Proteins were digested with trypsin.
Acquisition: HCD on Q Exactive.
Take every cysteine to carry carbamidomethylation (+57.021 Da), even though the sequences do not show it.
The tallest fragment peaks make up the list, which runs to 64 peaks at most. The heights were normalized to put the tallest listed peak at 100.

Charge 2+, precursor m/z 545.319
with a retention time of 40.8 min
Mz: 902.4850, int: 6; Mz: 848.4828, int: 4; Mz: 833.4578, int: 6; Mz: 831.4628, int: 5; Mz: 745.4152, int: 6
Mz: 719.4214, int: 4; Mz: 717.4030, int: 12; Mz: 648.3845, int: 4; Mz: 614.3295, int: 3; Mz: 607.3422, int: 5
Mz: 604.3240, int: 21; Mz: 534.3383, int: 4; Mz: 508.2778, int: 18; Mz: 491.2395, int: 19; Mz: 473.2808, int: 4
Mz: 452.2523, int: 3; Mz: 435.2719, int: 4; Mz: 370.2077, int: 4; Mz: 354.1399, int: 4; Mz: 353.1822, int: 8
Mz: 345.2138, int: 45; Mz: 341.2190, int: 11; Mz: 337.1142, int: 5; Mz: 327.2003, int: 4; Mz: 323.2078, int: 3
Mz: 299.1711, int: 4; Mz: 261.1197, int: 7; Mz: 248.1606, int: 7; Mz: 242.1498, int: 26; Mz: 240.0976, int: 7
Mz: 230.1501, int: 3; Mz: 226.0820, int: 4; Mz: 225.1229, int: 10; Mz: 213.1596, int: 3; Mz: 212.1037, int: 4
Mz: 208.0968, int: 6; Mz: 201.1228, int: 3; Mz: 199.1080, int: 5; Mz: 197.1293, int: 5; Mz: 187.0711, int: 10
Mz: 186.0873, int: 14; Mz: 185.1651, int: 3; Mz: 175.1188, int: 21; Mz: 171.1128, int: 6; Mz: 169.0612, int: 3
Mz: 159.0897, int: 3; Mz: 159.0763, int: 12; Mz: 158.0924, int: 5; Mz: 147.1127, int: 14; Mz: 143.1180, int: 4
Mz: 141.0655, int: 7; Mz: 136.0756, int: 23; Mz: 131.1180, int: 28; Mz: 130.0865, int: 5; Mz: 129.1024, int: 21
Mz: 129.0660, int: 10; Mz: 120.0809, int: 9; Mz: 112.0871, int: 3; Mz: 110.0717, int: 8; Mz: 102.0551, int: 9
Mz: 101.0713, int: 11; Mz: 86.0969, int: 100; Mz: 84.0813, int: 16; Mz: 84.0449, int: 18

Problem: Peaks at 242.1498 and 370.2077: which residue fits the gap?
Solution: Delta = 128.0579; match: glutamine (Q) (residue mass 128.0586).

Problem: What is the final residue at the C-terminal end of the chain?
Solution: Lysine, i.e. K.

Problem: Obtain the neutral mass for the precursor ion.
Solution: That works out to 1088.623 Da: (m/z − 1.00728) × 2.

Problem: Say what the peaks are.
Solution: 147.11 = y1 +K | 248.16 = y2 +T | 345.21 = y3 +P | 508.28 = y4 +Y | 607.34 = y5 +V | 848.48 = y7 +QL | 242.15 = b2 +LQ | 370.21 = b3 +Q | 745.42 = b6 +LVY | 129.10 = y1-H2O | 130.09 = y1-NH3 | 230.15 = y2-H2O | 327.20 = y3-H2O | 831.46 = y7-NH3 | 225.12 = b2-NH3 | 353.18 = b3-NH3 | 171.11 = internal PT-CO | 185.17 = internal LV-CO | 199.11 = internal PT | 213.16 = internal LV | 341.22 = internal QLV | 84.04 = Q-NH3 immonium | 84.08 = K-NH3 immonium | 86.10 = L/I immonium | 101.07 = Q immonium | 136.08 = Y immonium

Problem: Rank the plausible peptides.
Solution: LQQLVYPTK (confident)

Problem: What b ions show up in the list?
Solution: b2, b3 and b6.

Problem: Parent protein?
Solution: Allene oxide cyclase 1, chloroplastic (AOC1, Q9LS03), residues 197 to 205 (shared; other genes: 3).

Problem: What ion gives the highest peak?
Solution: Ion L/I immonium is the peak at m/z 86.0969: the immonium ion of leucine or isoleucine.